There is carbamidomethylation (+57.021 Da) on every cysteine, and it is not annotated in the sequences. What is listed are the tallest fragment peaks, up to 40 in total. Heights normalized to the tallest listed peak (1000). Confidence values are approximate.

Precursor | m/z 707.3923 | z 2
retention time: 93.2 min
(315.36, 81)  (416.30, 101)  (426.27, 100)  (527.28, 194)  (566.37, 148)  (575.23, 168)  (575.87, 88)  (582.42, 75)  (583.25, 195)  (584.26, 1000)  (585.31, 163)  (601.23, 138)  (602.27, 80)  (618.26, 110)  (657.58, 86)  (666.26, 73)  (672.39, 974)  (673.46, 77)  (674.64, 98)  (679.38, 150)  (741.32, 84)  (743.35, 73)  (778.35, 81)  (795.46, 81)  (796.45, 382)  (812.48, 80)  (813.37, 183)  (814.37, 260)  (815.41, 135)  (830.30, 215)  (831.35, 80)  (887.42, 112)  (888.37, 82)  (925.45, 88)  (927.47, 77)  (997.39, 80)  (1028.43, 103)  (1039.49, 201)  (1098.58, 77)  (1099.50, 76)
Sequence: VFQNEVLGTLQR[+10.0083]
ID confidence: 99%
Next best: none
Modified residues: a heavy SILAC label on R12; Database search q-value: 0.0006; Taxon: Homo sapiens; Order not fixed by the main ion series: V1-Q3, V6-L7, L10-R12
Matched peaks:
584.26,y5
796.45,y7
830.30,b7
1039.49,y9
527.28,y4
813.37,b7-NH3
585.31,y5 isotope
679.38,y6-H2O
566.37,y5-H2O
601.23,b5-NH3
887.42,b8
618.26,b5
426.27,y3
925.45,y8
888.37,b8 isotope
831.35,b7 isotope
812.48,b7-H2O

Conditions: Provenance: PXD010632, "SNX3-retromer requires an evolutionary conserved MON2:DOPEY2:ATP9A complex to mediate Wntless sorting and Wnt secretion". This sample is of Homo sapiens origin. Proteins were cut into peptides with trypsin. The fragmentation method was CID, and the measurements were made on LTQ Orbitrap Velos. Expect fragment mass errors of up to 0.5 m/z.